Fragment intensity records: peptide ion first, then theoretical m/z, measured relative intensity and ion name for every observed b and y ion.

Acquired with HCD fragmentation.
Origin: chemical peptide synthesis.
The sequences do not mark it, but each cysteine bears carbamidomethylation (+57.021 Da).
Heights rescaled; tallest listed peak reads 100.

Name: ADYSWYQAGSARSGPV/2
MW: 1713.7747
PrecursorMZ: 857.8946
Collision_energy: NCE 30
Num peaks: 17
187.071 8 b2
215.139 29 y2
272.160 6 y3
350.135 17 b3
437.167 20 b4
515.294 5 y5
586.331 14 y6
623.246 10 b5
673.363 14 y7
683.331 7 y13++
730.384 76 y8
801.421 98 y9
929.480 84 y10
1092.543 100 y11
1278.623 25 y12
1356.597 8 b12
1365.655 15 y13

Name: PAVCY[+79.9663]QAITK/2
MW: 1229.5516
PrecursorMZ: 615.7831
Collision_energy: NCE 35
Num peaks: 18
147.113 24 y1
169.097 100 b2
248.160 54 y2
268.166 19 b3
361.245 11 y3
428.196 11 b4
432.282 17 y4
482.204 10 y7++
531.738 5 y8++
560.340 7 y5
671.226 11 b5
799.284 18 b6
803.370 15 y6
870.322 22 b7
963.401 34 y7
983.406 2 b8
1062.469 23 y8
1133.506 19 y9

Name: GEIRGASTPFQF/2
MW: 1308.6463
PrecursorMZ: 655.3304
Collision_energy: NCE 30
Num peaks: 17
166.086 9 y1
187.071 2 b2
294.145 25 y2
386.701 2 b8++
435.227 22 b9++
441.213 2 y3
456.257 4 b4
508.762 7 b10++
538.266 19 y4
572.791 5 b11++
584.315 8 b6
639.314 2 y5
671.347 10 b7
772.395 100 b8
869.448 2 b9
1016.516 57 b10
1144.575 5 b11

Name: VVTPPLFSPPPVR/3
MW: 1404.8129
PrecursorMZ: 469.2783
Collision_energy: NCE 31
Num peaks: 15
175.119 13 y1
199.144 3 b2
234.650 20 y4++
274.187 1 y2
283.176 55 y5++
326.692 2 y6++
371.240 28 y3
468.293 100 y4
553.821 4 y10++
565.346 74 y5
607.381 2 b6
652.378 25 y6
754.450 1 b7
799.446 7 y7
1009.583 3 y9

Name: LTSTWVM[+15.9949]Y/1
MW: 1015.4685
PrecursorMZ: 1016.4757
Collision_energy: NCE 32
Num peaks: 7
215.139 27 b2
329.117 100 y2
403.219 14 b4
428.185 37 y3
589.298 17 b5
614.264 7 y4
688.366 8 b6

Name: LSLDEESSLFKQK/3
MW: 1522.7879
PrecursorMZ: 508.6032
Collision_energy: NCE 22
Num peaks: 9
201.123 24 b2
419.245 2 y7++
429.234 1 b4
483.766 2 y8++
548.288 7 y9++
550.335 2 y4
605.801 29 y10++
662.343 100 y11++
705.859 97 y12++

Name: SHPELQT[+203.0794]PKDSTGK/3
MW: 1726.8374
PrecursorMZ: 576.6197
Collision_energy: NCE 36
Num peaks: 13
147.113 6 y1
204.134 4 y2
225.098 100 b2
226.100 8 b4++
305.182 2 y3
322.151 1 b3
392.214 8 y4
451.194 2 b4
507.241 5 y5
564.278 3 b5
635.336 2 y6
692.336 3 b6
732.389 33 y7

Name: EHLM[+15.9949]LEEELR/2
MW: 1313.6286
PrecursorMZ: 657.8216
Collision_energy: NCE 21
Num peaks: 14
175.119 18 y1
267.109 91 b2
288.203 36 y2
380.193 45 b3
527.228 18 b4
546.288 27 y4
593.300 55 y9++
640.312 45 b5
675.331 45 y5
788.415 36 y6
935.450 64 y7
1027.440 27 b8
1048.534 100 y8
1140.524 18 b9

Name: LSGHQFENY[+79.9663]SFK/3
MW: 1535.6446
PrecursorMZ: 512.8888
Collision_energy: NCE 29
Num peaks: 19
147.113 8 y1
201.123 6 b2
262.135 1 b5++
294.181 5 y2
381.213 6 y3
395.204 2 b4
400.190 1 b7++
457.212 1 b8++
523.262 2 b5
624.243 8 y4
640.261 26 y9++
668.772 20 y10++
670.331 3 b6
712.288 100 y11++
738.286 19 y5
799.373 2 b7
867.328 6 y6
1014.397 20 y7
1142.455 4 y8

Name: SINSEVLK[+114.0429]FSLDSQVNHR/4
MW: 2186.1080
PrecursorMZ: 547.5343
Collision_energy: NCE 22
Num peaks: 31
201.123 17 b2
315.166 2 b3
370.694 3 y6++
402.198 1 b4
426.221 3 y3
428.207 4 y7++
482.248 9 y11+++
484.749 6 y8++
493.269 2 b8++
519.943 7 y12+++
525.289 2 y4
528.265 14 y9++
531.241 2 b5
552.965 5 y13+++
595.980 2 y14+++
601.799 29 y10++
624.990 17 y15+++
630.309 4 b6
653.348 1 y5
663.005 100 y16+++
700.699 2 y17+++
722.868 10 y11++
724.375 1 b12++
740.380 1 y6
743.393 2 b7
779.410 11 y12++
828.944 9 y13++
855.407 2 y7
893.466 6 y14++
936.982 2 y15++
985.531 1 b8

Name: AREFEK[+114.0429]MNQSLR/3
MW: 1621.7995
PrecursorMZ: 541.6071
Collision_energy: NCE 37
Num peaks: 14
175.119 35 y1
228.146 9 b2
288.203 15 y2
357.188 11 b3
375.235 48 y3
438.222 8 b6++
503.294 59 y4
504.257 28 b4
617.337 100 y5
633.299 86 b5
748.377 53 y6
875.437 20 b6
1006.477 6 b7
1120.520 4 b8

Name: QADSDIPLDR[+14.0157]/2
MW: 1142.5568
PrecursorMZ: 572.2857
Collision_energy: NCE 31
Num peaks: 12
189.135 15 y1
200.103 6 b2
304.162 2 y2
315.130 2 b3
417.246 3 y3
514.298 100 y4
517.189 2 b5
627.382 25 y5
742.409 11 y6
829.441 13 y7
944.468 25 y8
1015.505 7 y9